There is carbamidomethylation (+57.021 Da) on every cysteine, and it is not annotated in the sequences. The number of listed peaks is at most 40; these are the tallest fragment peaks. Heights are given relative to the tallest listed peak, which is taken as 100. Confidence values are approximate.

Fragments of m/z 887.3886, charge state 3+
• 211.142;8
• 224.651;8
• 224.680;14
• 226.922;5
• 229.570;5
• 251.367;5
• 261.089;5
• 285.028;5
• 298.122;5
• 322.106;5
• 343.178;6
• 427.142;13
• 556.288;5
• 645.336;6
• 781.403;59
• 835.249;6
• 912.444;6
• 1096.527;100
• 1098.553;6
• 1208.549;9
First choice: EAEDFYLAYAMMEPSMPQFYAR
Confidence: 60%
Ion assignments:
556.288  y4
781.403  y6
912.444  y7
1096.527  y9
1208.549  y10-NH3
427.142  b4-H2O
261.089  ME internal

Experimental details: The specimen is from Nitrososphaera viennensis EN76. Sample details: strain: EN76; material: cells; treatment: copper limitation (TETA chelator); time: 13 days; extract: TRIzol protein extract. Peptides were generated by digestion with trypsin. Instrument used: Q Exactive Plus. These are deconvoluted peaks, so an ion of higher charge, the precursor included, can appear at its 1+ m/z.